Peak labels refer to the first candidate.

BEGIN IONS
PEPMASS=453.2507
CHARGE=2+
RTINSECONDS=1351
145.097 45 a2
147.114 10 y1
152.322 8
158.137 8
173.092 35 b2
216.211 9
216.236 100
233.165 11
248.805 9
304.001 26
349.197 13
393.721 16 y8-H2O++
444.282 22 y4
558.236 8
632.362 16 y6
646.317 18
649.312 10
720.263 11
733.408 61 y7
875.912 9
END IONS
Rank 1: TATSTPSIK (confident)
Modifications: none | Calculated mass: 904.4866 Da | Bond coverage: 4 of 8 | From protein: Coronin-1C-A (coro1ca, B0R0D7) | Order taken from the database: T1-A2, S4-T5, P6-I8

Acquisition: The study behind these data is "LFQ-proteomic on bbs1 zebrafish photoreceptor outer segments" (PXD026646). Sample from Danio rerio. Sample details: material: photoreceptor outer segments (retina); genotype: bbs1 knockout; time: adult, 5 months; extract: sucrose gradient enriched outer segments. enzyme=trypsin. The mass spectrometer used was Q Exactive HF, with HCD as the fragmentation method.